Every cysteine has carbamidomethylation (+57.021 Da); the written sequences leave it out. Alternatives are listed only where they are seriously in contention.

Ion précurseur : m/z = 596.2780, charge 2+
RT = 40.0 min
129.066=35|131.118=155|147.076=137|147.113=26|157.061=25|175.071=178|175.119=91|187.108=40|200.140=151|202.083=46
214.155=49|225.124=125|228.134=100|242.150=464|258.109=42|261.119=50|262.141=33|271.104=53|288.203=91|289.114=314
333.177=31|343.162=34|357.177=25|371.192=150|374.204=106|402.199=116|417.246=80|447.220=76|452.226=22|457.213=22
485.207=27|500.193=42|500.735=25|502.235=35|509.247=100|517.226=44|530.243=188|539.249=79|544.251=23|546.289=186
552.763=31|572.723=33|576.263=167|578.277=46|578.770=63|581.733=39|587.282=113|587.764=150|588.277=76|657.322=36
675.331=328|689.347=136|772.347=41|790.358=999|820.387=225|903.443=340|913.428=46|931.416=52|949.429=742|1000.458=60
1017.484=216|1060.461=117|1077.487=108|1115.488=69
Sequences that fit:
1. SSNLDEEELR	0.99
Mods: none | Mass error: -0.1 ppm | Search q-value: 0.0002 | Source protein: Pre-mRNA-splicing factor cwf26 (cwf26, O94417) | Position in protein: 141-150 | Protein's organism: Schizosaccharomyces pombe | Measured neutral mass: 1190.541 Da | Stretches of unproven order: none
Peak assignments:
y1 +R: 175.119
y2 +L: 288.203
y3 +E: 417.246
y4 +E: 546.289
y5 +E: 675.331
y6 +D: 790.358
y7 +L: 903.443
y7++: 452.226
y8 +N: 1017.484
y8++: 509.247
y9++ +S: 552.763
b2 +SS: 175.071
b3 +N: 289.114
b4 +L: 402.199
b5 +D: 517.226
y5-H2O: 657.322
y6-H2O: 772.347
y8-NH3: 1000.458
y8-NH3++: 500.735
y9-NH3++: 544.251
b2-H2O: 157.061
b3-H2O: 271.104
a2: 147.076
a3: 261.119
a4: 374.204
precursor-NH3++: 587.764
int NL-CO: 200.140
int SN: 202.083
int NL: 228.134
int NLD: 343.162

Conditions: Sample: Schizosaccharomyces pombe. Sample details: strain: h- cwf28-TAP::KanMX4; genotype: Cwf28 C-terminally TAP-tagged; material: tandem affinity purification eluate from cells; treatment: bait: Cwf28-TAP; medium: YE + 5S, 32 °C; extract: tandem affinity purification, tryptic digest. The protease here was trypsin. The instrument was LTQ Orbitrap Elite, and the fragmentation method was HCD.